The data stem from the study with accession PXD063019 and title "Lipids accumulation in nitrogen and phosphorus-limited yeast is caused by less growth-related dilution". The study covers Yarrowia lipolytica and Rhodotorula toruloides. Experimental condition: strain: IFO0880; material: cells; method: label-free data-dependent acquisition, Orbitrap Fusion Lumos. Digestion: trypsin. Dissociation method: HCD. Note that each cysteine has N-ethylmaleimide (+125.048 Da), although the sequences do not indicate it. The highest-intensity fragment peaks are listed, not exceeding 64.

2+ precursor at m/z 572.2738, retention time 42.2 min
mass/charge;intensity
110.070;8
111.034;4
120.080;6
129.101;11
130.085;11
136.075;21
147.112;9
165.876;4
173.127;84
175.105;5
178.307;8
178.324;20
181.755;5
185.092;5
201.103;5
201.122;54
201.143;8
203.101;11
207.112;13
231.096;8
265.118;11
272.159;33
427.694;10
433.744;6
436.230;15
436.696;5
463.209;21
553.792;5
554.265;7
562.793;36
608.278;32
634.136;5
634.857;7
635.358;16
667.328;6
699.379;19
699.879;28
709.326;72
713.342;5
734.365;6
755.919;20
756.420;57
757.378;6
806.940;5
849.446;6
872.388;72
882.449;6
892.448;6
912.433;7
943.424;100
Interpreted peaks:
y(3) +FNR: 436.230
y(5) +GD: 608.278
y(6) +T: 709.326
y(7) +Y: 872.388
y(7) 2+: 436.696
y(8) +A: 943.424
b(2) +SL: 201.122
b(3) +A: 272.159
y(7)-H2O 2+: 427.694
y(8)-H2O 2+: 463.209
a(2): 173.127
int(YT): 265.118
imm F: 120.080
imm Y: 136.075
Ranking:
#1 SLAYTGDFNR	99%
Theoretical neutral mass: 1142.5356 Da
Precursor mass error: -2.3 ppm
Bond coverage: 5 of 9
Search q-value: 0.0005
Protein match: Proteophosphoglycan ppg4 (FGENESH: predicted gene_12.115, A0A0K3CKA1)
Protein's organism: Rhodotorula toruloides
Measured neutral mass: 1142.533 Da
Order not fixed by the main ion series: S1-L2, G6-D7, F8-R10